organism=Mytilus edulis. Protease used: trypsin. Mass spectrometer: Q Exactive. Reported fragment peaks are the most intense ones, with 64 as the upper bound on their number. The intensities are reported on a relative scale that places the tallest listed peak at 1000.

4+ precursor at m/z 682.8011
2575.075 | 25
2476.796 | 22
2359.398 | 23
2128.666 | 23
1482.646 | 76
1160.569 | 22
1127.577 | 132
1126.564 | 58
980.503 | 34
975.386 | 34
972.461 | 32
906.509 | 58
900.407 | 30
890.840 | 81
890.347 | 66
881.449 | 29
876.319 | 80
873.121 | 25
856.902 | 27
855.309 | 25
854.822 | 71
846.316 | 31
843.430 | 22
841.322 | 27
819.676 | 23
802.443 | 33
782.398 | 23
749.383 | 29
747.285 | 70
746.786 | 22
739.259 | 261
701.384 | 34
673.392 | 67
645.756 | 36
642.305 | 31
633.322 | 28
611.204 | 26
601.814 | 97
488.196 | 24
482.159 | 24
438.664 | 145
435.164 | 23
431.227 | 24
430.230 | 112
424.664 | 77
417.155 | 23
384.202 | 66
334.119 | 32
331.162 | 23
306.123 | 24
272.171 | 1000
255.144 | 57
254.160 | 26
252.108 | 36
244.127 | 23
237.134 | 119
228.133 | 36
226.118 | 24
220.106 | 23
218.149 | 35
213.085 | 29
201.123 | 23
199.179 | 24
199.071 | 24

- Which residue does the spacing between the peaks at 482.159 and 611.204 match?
  Observed difference: 129.045. Matching residue: glutamate (E). Residue mass: 129.043.

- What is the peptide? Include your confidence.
  HNDDEQHVWESDSEAFTVSKDPR
Est. probability: 99%

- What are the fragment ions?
  int(TV) = 201.123; int(DP) = 213.085; int(HV) = 237.134; int(KD) = 244.127; b2 = 252.108; y2-H2O = 254.160; y2-NH3 = 255.144; y2 = 272.171; int(SKD) = 331.162; int(VSKD) = 430.230; b7++ = 438.664; b4 = 482.159; b8++ = 488.196; b5 = 611.204; b10++ = 645.756; y6 = 701.384; b6 = 739.259; b12++ = 746.786; y7 = 802.443; b21+++ = 819.676; b14-NH3++ = 846.316; b14++ = 854.822; b7 = 876.319; b15++ = 890.347; b8 = 975.386

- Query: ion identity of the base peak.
  mz=272.171; ion=y2; description=the last 2 residues (PR), charge 1+

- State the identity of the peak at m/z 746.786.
  m/z 746.786 corresponds to b12++, i.e. the first 12 residues (HNDDEQHVWESD), charge 2+.

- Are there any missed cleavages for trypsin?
  Missed sites: 1, after K20.